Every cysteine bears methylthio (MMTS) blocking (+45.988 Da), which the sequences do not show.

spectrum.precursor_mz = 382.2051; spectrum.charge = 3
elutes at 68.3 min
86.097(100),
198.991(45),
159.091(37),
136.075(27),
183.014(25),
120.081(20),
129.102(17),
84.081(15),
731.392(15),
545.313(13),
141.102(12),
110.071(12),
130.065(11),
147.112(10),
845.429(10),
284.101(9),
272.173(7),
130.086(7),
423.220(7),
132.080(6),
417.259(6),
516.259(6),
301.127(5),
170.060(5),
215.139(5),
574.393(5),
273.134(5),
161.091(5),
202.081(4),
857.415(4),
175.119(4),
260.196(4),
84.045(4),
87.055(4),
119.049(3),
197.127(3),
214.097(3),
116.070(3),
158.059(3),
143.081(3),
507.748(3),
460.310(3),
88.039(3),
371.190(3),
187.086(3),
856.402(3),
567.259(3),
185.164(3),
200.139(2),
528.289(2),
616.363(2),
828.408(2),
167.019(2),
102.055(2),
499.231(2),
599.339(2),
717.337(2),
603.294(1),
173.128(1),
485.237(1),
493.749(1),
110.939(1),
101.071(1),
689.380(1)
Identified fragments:
84.045 → immonium Q-NH3
84.081 → immonium K-NH3
86.097 → immonium L/I
87.055 → immonium N
101.071 → immonium Q
129.102 → y1-H2O
130.086 → y1-NH3
147.112 → y1
159.091 → immonium W
272.173 → a2
273.134 → int(WN-CO)
301.127 → int(WN)
417.259 → y3
423.220 → y6^2
507.748 → y7-NH3^2
516.259 → y7^2
528.289 → y4-NH3
545.313 → y4
731.392 → y5
828.408 → y6-NH3
845.429 → y6
Best hit: IWNWQNRK - 99%
Modified residues: none; Calculated monoisotopic mass: 1143.5938 Da; Share of listed intensity explained: 51%; Cleavages seen: 6 of 7; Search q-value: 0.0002; Species: Saccharomyces cerevisiae; Measured neutral mass: 1143.593 Da; Order not fixed by the main ion series: N6-R7

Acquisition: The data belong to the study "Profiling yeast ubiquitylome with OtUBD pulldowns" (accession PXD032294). Sample organism: Saccharomyces cerevisiae. Conditions of this sample: material: whole cell lysate, affinity pulldown eluate; medium: YPD; time: mid-exponential phase. The proteins underwent trypsin digestion. The instrument was Q Exactive.